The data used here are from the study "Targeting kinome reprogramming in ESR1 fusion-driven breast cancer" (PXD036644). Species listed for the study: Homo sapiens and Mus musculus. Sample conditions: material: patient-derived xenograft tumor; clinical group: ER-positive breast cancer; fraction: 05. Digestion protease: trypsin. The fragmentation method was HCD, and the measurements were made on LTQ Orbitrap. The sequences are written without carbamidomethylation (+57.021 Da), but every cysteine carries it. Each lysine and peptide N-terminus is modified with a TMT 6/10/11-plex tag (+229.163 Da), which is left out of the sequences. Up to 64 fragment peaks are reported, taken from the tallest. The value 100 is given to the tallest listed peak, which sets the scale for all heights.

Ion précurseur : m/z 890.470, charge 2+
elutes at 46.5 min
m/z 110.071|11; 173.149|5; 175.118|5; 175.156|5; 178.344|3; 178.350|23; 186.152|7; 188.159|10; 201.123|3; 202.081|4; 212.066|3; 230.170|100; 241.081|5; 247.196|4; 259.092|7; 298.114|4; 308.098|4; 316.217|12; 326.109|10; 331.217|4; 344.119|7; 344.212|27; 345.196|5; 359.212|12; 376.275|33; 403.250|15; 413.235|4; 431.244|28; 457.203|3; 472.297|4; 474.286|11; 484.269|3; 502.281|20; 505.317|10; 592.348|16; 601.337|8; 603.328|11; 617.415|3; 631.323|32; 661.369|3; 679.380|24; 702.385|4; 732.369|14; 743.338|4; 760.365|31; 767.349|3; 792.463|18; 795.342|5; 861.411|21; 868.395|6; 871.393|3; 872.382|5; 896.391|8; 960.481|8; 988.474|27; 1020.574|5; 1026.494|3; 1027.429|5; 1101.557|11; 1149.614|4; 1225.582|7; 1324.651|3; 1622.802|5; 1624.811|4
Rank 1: NSAEEEVLSSEK (0.99)
Mods: only the fixed ones | Calculated monoisotopic mass: 1778.9304 Da | Explained intensity: 70% | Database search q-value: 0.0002
Assigned peaks: 201.123 = internal LS, 230.170 = whole tag, 241.081 = internal EE-H2O, 259.092 = internal EE, 316.217 = a1+, 344.212 = b1+, 376.275 = y1+, 403.250 = a2+, 413.235 = b2-H2O+, 431.244 = b2+, 474.286 = a3+, 484.269 = b3-H2O+, 502.281 = b3+, 505.317 = y2+, 592.348 = y3+, 603.328 = a4+, 631.323 = b4+, 661.369 = y4-H2O+, 679.380 = y4+, 732.369 = a5+, 743.338 = b5-NH3+, 760.365 = b5+, 792.463 = y5+, 871.393 = b6-H2O+, 872.382 = b6-NH3+, 960.481 = a7+, 988.474 = b7+, 1020.574 = y7+, 1101.557 = b8+, 1149.614 = y8+